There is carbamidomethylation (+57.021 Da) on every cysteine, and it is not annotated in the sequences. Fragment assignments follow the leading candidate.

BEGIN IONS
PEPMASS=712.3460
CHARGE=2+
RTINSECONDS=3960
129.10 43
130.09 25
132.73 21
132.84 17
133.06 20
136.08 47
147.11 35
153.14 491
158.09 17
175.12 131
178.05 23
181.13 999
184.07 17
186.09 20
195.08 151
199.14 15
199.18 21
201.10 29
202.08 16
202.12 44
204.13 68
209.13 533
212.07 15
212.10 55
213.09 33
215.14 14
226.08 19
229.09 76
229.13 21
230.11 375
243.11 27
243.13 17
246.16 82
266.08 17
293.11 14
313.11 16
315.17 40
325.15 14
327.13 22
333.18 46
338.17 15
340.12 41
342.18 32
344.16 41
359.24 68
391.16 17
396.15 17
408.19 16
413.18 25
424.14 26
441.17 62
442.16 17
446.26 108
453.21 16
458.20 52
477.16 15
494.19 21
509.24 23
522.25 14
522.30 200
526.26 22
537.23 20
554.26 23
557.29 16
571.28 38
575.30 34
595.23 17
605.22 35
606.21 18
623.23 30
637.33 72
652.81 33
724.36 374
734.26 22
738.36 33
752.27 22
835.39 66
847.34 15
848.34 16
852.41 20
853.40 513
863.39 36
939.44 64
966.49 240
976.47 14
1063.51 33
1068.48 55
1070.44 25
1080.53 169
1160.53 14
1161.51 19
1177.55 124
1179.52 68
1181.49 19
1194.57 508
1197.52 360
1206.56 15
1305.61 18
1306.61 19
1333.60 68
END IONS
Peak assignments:
175.12 → y1+ +R
246.16 → y2+ +A
359.24 → y3+ +L
522.30 → y4+ +Y
637.33 → y5+ +D
724.36 → y6+ +S
853.40 → y7+ +E
966.49 → y8+ +L
1080.53 → y9+ +N
1194.57 → y10+ +N
230.11 → b2+ +TQ
344.16 → b3+ +N
458.20 → b4+ +N
571.28 → b5+ +L
158.09 → y1-NH3+
229.13 → y2-NH3+
835.39 → y7-H2O+
1063.51 → y9-NH3+
1177.55 → y10-NH3+
1305.61 → y11-NH3+
652.81 → y11-H2O++
212.10 → b2-H2O+
213.09 → b2-NH3+
327.13 → b3-NH3+
441.17 → b4-NH3+
554.26 → b5-NH3+
1160.53 → b10-H2O+
1161.51 → b10-NH3+
202.12 → a2+
201.10 → int(NN-CO)
215.14 → int(LE-CO)
229.09 → int(NN)
243.11 → int(QN)
243.13 → int(LE)
342.18 → int(NNL)
136.08 → immonium Y
1306.61 → y11-NH3+ iso1
Best match: TQNNLESDYLAR (confidence 0.99)
Modified residues: none | Formula: C59H94N18O23 | Precursor error: +2.5 ppm | Cleavages seen: 10 of 11 | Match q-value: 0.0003 | Protein match: Uncharacterized protein FLJ45252 (Q6ZSR9) | Taxon: Homo sapiens | Precursor neutral mass: 1422.677 Da

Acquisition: The sample material stems from Homo sapiens. Conditions of this sample: strain: MOLM-14; material: cells; genotype: NRAS G12C; extract: multiplexed kinase inhibitor bead enrichment. The digest was prepared with trypsin. Instrument = Q Exactive HF; fragmentation = HCD.